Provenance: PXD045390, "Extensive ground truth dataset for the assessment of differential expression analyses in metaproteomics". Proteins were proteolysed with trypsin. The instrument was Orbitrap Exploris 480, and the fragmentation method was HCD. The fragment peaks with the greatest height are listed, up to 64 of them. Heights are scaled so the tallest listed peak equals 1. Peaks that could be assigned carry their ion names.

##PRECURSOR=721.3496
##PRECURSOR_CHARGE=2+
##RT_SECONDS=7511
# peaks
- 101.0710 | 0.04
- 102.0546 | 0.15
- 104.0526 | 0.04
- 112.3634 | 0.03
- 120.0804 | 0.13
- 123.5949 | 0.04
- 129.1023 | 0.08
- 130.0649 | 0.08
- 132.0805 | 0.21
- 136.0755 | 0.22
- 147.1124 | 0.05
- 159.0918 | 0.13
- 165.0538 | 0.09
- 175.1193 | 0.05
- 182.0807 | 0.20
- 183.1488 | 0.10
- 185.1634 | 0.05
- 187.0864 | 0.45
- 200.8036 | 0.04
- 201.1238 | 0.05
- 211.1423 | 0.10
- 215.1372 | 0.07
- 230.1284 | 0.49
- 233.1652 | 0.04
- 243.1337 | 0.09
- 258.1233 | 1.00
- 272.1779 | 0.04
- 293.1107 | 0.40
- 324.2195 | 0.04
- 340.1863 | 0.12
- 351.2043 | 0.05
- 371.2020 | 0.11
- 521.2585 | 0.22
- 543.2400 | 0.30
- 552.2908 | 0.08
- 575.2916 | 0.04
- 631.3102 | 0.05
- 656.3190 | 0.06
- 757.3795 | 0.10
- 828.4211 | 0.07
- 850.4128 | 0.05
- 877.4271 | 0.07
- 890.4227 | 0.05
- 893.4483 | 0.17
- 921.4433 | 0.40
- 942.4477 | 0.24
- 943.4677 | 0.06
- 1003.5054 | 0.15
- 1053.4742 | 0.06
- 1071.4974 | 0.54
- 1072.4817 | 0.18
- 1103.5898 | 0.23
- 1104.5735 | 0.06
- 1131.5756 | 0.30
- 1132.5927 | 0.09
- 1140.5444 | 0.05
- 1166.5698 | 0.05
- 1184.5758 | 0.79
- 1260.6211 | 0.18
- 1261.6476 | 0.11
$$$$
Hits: none found